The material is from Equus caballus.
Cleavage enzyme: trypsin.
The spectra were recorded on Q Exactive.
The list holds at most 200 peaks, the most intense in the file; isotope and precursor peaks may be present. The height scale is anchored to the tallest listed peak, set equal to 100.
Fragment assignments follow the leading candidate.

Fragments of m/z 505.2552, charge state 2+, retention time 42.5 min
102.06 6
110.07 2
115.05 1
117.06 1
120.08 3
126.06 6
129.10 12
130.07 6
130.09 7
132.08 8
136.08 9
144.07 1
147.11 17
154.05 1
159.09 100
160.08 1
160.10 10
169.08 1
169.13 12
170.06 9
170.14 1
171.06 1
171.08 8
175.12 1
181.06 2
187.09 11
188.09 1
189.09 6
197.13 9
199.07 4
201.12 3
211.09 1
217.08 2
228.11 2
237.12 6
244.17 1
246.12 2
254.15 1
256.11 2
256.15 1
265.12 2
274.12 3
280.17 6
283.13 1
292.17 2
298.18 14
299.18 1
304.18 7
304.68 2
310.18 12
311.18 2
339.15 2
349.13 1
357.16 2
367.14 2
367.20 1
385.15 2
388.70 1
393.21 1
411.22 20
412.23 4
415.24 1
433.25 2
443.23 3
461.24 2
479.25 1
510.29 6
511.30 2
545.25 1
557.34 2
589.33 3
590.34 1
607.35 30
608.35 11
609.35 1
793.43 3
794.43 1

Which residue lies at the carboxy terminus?
It is lysine (K).

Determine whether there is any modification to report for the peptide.
No reportable modification.

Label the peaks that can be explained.
| m/z | ion |
|---|---|
| 159.09 | Imm-W |
| 607.35 | y5 |
| 411.22 | y3 |
| 147.11 | y1 |
| 298.18 | internal-PVT |
| 129.10 | y1-H2O |
| 169.13 | internal-PV-CO |
| 310.18 | y2 |
| 608.35 | y5 13C |
| 160.10 | Imm-W 13C |
| 197.13 | internal-PV |
| 136.08 | Imm-Y |
| 304.18 | y5²⁺ |
| 130.09 | y1-NH3 |
| 237.12 | internal-TY-CO |
| 510.29 | y4 |
| 102.06 | a1 |
| 280.17 | internal-PVT-H2O |
| 189.09 | a2 |
| 199.07 | b2-H2O |
| 412.23 | y3 13C |
| 793.43 | y6 |
| 274.12 | internal-SW |
| 589.33 | y5-H2O |
| 201.12 | internal-VT |
| 246.12 | internal-SW-CO |
| 461.24 | internal-PVTY |
| 292.17 | y2-H2O |
| 217.08 | b2 |
| 304.68 | y5²⁺ 13C |
| 311.18 | y2 13C |
| 511.30 | y4 13C |
| 256.11 | internal-SW-H2O |
| 265.12 | internal-TY |
| 385.15 | b3-H2O |
| 794.43 | y6 13C |
| 299.18 | internal-PVT 13C |
| 170.14 | internal-PV-CO 13C |
| 609.35 | y5 13C2 |
| 393.21 | y3-H2O |
| 388.70 | y6-NH3²⁺ |
| 590.34 | y5-H2O 13C |

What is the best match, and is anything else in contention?
- ESWPVTYK (near certain, 99%)

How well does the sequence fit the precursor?
The m/z calculates to 505.2531, so the error is +4.2 ppm.